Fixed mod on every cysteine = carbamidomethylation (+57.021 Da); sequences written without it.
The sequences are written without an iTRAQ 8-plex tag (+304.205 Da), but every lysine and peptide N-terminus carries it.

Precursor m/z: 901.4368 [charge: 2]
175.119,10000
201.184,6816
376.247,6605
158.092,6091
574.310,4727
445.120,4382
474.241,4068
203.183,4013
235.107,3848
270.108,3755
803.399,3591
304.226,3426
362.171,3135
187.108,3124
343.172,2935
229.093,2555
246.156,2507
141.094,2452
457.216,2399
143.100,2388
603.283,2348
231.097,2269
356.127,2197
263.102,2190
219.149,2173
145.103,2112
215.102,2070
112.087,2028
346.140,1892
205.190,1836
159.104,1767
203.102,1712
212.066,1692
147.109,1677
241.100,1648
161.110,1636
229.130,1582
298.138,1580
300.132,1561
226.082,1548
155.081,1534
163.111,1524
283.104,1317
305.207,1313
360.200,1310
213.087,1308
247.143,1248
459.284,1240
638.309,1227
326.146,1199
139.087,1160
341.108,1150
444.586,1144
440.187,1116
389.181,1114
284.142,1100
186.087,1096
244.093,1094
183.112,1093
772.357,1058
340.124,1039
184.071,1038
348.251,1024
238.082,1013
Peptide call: AM(ox)DFVDVTENNAR
Certainty: firm
Other contenders: none
Calculated mass: 1800.8619 Da
Backbone bonds with an ion: 8 of 12
Precursor neutral mass: 1800.859 Da
Order not shown by the fragments: M2-D3, F4-D6, V7-T8
Assignments:
112.09 → R-NH3 immonium
158.09 → y1-NH3
175.12 → y1
229.13 → y2-NH3
246.16 → y2
300.13 → NNA internal
305.21 → intact tag
343.17 → y3-NH3
348.25 → a1
360.20 → y3
362.17 → DFV internal
376.25 → b1
457.22 → y4-NH3
459.28 → b2-CH4SO
474.24 → y4
574.31 → b3-CH4SO
603.28 → y5
638.31 → b3
803.40 → y7

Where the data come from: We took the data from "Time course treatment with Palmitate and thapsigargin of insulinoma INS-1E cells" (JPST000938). Sample organism: Rattus rattus. Sample conditions: material: INS-1E insulinoma cells; strain: INS-1E. Proteolytic enzyme: trypsin. Instrument: LTQ Orbitrap Velos; fragmentation: HCD.